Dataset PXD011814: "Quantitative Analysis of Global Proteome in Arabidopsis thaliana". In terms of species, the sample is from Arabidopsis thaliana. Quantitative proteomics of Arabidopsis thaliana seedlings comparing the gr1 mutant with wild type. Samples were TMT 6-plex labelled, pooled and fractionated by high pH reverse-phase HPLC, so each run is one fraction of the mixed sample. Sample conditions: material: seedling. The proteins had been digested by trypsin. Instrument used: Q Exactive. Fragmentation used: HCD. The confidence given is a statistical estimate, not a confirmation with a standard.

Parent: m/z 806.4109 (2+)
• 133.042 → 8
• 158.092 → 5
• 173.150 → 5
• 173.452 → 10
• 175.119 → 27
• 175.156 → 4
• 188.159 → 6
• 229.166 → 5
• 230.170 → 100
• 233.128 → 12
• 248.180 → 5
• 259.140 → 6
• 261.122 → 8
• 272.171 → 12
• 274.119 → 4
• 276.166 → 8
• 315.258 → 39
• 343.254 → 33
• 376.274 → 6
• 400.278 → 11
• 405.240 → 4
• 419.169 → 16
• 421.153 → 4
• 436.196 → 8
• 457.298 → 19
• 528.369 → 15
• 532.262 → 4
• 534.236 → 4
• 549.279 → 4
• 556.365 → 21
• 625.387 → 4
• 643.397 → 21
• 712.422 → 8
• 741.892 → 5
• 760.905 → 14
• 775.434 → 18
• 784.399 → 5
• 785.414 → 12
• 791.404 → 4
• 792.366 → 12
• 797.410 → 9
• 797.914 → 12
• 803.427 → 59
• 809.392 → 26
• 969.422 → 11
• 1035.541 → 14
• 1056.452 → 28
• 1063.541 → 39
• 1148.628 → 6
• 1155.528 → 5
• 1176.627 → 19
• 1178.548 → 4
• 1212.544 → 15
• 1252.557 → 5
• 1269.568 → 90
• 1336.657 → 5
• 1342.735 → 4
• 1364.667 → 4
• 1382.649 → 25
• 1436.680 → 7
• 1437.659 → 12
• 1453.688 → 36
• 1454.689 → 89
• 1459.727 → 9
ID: (tmt)-IGGVSC(cam)PYIC(cam)TR
Posterior probability: 99%
Monoisotopic mass: 1610.8112 Da; Precursor error: -2.4 ppm; Cleavages seen: 10 of 11; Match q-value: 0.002; Peptide ends: one end was not made by the enzyme
Assigned peaks:
• 133.042 → 8 immonium C(cam)
• 158.092 → 5 y1-NH3
• 173.150 → 5 unknown
• 173.452 → 10 unknown
• 175.119 → 27 y1
• 175.156 → 4 unknown
• 188.159 → 6 unknown
• 229.166 → 5 unknown
• 230.170 → 100 cleaved tag
• 233.128 → 12 int PY-CO
• 248.180 → 5 unknown
• 259.140 → 6 y2-NH3
• 261.122 → 8 int PY
• 272.171 → 12 unknown
• 274.119 → 4 int IC(cam)
• 276.166 → 8 y2
• 315.258 → 39 a1
• 343.254 → 33 b1
• 376.274 → 6 unknown
• 400.278 → 11 b2
• 405.240 → 4 unknown
• 419.169 → 16 y3-NH3
• 421.153 → 4 int C(cam)PY
• 436.196 → 8 y3
• 457.298 → 19 b3
• 528.369 → 15 a4
• 532.262 → 4 unknown
• 534.236 → 4 int C(cam)PYI
• 549.279 → 4 y4
• 556.365 → 21 b4
• 625.387 → 4 b5-H2O
• 643.397 → 21 b5
• 712.422 → 8 unknown
• 741.892 → 5 unknown
• 760.905 → 14 unknown
• 775.434 → 18 a6
• 784.399 → 5 unknown
• 785.414 → 12 b6-H2O
• 791.404 → 4 unknown
• 792.366 → 12 y6-NH3
• 797.410 → 9 precursor-H2O^2
• 797.914 → 12 precursor-H2O^2 M+1
• 803.427 → 59 b6
• 809.392 → 26 y6
• 969.422 → 11 y7
• 1035.541 → 14 a8
• 1056.452 → 28 y8
• 1063.541 → 39 b8
• 1148.628 → 6 a9
• 1155.528 → 5 y9
• 1176.627 → 19 b9
• 1178.548 → 4 unknown
• 1212.544 → 15 y10
• 1252.557 → 5 unknown
• 1269.568 → 90 y11
• 1336.657 → 5 b10
• 1342.735 → 4 unknown
• 1364.667 → 4 unknown
• 1382.649 → 25 unknown
• 1436.680 → 7 unknown
• 1437.659 → 12 unknown
• 1453.688 → 36 unknown
• 1454.689 → 89 unknown
• 1459.727 → 9 unknown